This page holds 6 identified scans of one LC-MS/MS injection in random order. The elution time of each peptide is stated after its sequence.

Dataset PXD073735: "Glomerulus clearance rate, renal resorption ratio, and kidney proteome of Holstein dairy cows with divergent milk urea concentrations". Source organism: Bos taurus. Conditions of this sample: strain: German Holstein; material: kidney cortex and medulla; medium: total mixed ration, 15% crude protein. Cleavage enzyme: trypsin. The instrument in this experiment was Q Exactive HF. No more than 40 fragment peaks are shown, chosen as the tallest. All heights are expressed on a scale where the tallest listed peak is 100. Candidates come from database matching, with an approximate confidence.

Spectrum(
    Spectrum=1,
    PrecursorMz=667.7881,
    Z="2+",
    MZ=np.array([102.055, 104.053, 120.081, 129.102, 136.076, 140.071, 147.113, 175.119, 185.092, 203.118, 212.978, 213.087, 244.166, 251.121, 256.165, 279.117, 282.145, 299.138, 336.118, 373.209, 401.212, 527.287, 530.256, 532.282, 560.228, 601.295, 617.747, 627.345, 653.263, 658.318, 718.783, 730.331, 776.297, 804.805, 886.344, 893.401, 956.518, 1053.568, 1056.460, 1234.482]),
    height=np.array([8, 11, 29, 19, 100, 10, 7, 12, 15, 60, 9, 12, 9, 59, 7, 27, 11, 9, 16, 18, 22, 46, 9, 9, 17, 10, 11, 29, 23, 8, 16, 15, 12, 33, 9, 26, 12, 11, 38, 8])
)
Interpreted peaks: 147.113 is y1, 373.209 is y3, 601.295 is y5, 730.331 is y6, 893.401 is y7, 1056.460 is y8, 279.117 is b2, 129.102 is y1-18, 251.121 is a2, 102.055 is E immonium, 104.053 is M immonium, 120.081 is F immonium, 136.076 is Y immonium
Match: FMYYENNPEK (very high)
Recorded at 35.1 min

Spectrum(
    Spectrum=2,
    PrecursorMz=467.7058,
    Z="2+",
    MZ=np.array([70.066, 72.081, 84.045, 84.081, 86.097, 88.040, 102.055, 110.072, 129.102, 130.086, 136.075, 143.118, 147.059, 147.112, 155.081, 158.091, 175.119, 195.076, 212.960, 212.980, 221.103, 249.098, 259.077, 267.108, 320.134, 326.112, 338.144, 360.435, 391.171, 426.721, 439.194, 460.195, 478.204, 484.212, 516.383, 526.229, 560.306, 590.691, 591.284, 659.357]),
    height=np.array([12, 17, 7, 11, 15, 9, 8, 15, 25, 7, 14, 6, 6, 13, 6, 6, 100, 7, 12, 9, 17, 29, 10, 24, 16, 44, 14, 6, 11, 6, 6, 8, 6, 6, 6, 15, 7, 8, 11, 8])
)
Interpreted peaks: 175.119 is y1, 326.112 is y2, 439.194 is y3, 526.229 is y4, 267.108 is b2, 338.144 is b3, 158.091 is y1-17, 249.098 is b2-18, 320.134 is b3-18, 391.171 is b4-18, 478.204 is b5-18, 591.284 is b6-18, 102.055 is a1, 84.045 is E-18 immonium, 86.097 is L/I immonium, 110.072 is H immonium
Match: EHAASLC(triox)R (high)
Recorded at 10.7 min

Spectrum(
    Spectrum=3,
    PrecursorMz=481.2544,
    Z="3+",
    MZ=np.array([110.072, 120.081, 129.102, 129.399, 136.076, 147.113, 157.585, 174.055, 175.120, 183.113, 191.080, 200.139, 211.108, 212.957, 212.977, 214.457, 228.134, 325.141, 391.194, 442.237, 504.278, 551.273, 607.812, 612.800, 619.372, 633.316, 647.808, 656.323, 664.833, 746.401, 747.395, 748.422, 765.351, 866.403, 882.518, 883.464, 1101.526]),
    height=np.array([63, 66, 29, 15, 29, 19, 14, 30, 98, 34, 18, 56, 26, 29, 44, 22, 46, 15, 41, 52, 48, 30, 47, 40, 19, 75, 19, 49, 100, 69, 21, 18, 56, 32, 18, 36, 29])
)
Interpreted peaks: 175.120 is y1, 391.194 is y3, 504.278 is y4, 633.316 is y5, 746.401 is y6, 883.464 is y7, 442.237 is y7^2+, 1101.526 is y8, 551.273 is y8^2+, 607.812 is y9^2+, 664.833 is y10^2+, 228.134 is b2, 656.323 is y10-17^2+, 211.108 is b2-17, 200.139 is a2, 110.072 is H immonium
Match: INLW(diox)HLEITDR (high)
Recorded at 59.6 min

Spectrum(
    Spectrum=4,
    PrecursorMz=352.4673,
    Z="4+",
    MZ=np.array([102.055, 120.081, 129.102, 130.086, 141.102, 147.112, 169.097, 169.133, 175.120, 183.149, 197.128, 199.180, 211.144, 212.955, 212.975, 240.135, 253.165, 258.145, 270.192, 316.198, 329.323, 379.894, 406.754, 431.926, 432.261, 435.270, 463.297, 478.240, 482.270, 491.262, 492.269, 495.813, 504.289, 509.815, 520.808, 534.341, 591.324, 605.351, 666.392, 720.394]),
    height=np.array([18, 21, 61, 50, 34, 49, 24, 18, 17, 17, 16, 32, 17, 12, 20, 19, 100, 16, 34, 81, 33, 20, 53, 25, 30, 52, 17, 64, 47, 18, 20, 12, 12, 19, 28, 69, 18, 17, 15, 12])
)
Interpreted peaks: 147.112 is y1, 406.754 is y7^2+, 463.297 is y8^2+, 520.808 is y9^2+, 379.894 is y10^3+, 431.926 is y11^3+, 270.192 is b2, 482.270 is b4, 509.815 is b9^2+, 129.102 is y1-18, 130.086 is y1-17, 258.145 is y2-18, 253.165 is b2-17, 175.120 is b3-18^2+, 102.055 is E immonium, 432.261 is y11^3+ M+1
Match: LRPDLVRPALEK (very high)
Recorded at 34.6 min

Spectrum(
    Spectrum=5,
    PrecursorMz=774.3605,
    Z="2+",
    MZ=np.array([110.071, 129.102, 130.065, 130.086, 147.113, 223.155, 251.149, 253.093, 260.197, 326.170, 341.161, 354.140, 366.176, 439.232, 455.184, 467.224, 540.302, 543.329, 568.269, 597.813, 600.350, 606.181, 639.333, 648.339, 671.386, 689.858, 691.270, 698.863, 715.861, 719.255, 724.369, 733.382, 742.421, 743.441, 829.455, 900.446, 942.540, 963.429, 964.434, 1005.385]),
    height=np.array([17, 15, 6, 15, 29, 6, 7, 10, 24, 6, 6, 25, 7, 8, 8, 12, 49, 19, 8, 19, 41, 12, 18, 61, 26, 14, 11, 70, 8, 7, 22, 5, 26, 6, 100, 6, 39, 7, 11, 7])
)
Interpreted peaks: 147.113 is y1, 260.197 is y2, 543.329 is y4, 600.350 is y5, 671.386 is y6, 742.421 is y7, 829.455 is y8, 942.540 is y9, 540.302 is y10^2+, 597.813 is y11^2+, 648.339 is y12^2+, 698.863 is y13^2+, 606.181 is b5, 1005.385 is b10, 129.102 is y1-18, 130.086 is y1-17, 639.333 is y12-18^2+, 689.858 is y13-18^2+, 223.155 is int HI-28, 251.149 is int HI, 253.093 is int DH, 341.161 is int GPW, 354.140 is int TDH, 366.176 is int DHI, 455.184 is int TTDH, 467.224 is int TDHI, 110.071 is H immonium
Match: C(triox)TTDHISAAGPWLK (high)
Recorded at 50.8 min

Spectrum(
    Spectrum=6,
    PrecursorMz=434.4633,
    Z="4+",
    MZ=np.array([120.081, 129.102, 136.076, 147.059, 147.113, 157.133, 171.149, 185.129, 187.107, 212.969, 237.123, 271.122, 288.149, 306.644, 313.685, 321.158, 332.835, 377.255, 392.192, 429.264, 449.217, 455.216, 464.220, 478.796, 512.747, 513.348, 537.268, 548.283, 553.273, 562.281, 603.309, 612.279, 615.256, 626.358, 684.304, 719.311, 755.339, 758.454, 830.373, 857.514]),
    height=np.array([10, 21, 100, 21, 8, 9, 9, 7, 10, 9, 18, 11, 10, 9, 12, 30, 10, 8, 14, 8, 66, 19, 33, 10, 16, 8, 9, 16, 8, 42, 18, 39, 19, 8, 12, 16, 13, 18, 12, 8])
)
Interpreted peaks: 147.113 is y1, 321.158 is y2, 392.192 is y3, 449.217 is y4, 612.279 is y5, 306.644 is y5^2+, 288.149 is b2, 615.256 is b5, 830.373 is b7, 464.220 is b8^2+, 512.747 is b9^2+, 562.281 is b10^2+, 129.102 is y1-18, 271.122 is b2-17, 455.216 is b8-18^2+, 553.273 is b10-18^2+, 136.076 is Y immonium
Match: MRPDDSKPPVYGAC(pam)K (very high)
Recorded at 22.7 min